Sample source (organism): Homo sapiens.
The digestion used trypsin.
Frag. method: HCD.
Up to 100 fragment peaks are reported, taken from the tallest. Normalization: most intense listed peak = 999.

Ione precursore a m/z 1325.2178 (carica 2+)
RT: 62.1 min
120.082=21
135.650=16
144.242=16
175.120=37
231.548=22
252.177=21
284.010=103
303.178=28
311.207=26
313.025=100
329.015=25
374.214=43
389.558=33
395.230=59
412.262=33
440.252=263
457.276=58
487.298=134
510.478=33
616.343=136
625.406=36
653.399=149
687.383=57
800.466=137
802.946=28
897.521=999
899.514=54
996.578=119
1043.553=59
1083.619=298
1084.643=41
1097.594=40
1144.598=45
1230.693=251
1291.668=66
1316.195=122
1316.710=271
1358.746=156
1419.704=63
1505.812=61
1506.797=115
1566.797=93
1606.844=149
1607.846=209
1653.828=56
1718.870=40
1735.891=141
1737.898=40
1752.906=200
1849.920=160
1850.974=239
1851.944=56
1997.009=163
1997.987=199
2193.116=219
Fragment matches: 175.120: y1+; 303.178: y2+; 374.214: y3+; 487.298: y4+; 616.343: y5+; 687.383: y6+; 897.521: y8+; 996.578: y9+; 1083.619: y10+; 1230.693: y11+; 1358.746: y12+; 1505.812: y13+; 1606.844: y14+; 1735.891: y15+; 1997.009: y17+; 2193.116: y19+; 457.276: b4+; 653.399: b6+; 800.466: b7+; 1043.553: b9+; 1144.598: b10+; 1291.668: b11+; 1566.797: b13+; 1653.828: b14+; 1752.906: b15+; 1718.870: y15-NH3+; 440.252: b4-NH3+; 625.406: a6+; 1316.195: precursor-H2O++; 1316.710: precursor-NH3++; 120.082: immonium F; 1607.846: y14+ M+1
Peptide call: KTLNPVFNETFQFSVPLAELAQR (confidence 99%)
PTMs: none
Mass error: +9.4 ppm
Bond coverage: 17 of 22
From protein: Synaptotagmin-3 (SYT3, Q9BQG1)
Location: 358-380